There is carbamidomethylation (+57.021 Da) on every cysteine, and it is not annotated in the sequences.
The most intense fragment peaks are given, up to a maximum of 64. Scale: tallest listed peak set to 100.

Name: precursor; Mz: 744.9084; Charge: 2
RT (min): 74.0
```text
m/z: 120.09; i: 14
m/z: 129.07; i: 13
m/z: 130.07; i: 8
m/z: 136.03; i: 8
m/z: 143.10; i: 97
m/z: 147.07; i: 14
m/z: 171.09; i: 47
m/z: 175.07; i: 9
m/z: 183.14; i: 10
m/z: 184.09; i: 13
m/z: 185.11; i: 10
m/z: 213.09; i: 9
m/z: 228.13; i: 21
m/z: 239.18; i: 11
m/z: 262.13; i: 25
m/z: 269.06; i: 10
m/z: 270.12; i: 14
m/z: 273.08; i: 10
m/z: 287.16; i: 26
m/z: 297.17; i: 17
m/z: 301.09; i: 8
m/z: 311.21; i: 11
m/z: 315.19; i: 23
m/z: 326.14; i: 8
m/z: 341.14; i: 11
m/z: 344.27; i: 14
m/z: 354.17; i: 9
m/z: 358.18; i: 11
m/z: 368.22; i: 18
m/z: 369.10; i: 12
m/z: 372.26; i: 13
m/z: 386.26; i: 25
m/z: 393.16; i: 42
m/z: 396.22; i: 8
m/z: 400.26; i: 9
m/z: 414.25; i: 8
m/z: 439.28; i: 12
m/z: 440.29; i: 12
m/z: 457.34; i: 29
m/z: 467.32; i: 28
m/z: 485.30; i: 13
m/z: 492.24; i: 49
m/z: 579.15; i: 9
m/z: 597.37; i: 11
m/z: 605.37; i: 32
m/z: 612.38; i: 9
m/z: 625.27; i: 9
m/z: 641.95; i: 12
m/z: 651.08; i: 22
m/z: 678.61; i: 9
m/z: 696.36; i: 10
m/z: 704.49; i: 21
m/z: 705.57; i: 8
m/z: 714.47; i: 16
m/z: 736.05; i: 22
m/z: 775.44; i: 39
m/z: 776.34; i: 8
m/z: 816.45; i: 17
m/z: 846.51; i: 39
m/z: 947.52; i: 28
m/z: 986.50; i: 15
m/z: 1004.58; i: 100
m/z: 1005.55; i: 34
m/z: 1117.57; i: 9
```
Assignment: AVGSGLGTAAVIVMDK (prob. 0.99)
Chemical formula: C64H113N17O21S; Monoisotopic mass: 1487.8018 Da; Precursor mass error: +0.3 ppm; Intensity explained: 70%; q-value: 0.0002
Ion assignments:
- 1004.58: y10
- 143.10: a2
- 492.24: y4
- 171.09: b2
- 393.16: y3
- 846.51: y8
- 775.44: y7
- 1005.55: y10 13C
- 605.37: y5
- 457.34: a6
- 467.32: b6-H2O
- 947.52: y9
- 287.16: a4
- 262.13: y2
- 315.19: b4
- 736.05: precursor-H2O++
- 704.49: y6
- 228.13: b3
- 297.17: b4-H2O
- 714.47: b9
- 986.50: y10-H2O
- 147.07: y1
- 344.27: a5
- 372.26: b5
- 129.07: y1-H2O
- 485.30: b6
- 696.36: b9-H2O
- 1117.57: y11
- 354.17: b5-H2O
- 625.27: b8-H2O
- 776.34: y7 13C
- 705.57: y6 13C

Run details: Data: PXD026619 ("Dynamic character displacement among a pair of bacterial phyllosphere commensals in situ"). The study covers Rhizobium sp. Leaf68 and Sphingomonas sp. Leaf257. Proteins were digested with trypsin. Instrument and fragmentation method: Orbitrap Fusion, HCD. Low-resolution MS/MS; allow 0.5 m/z on fragment masses.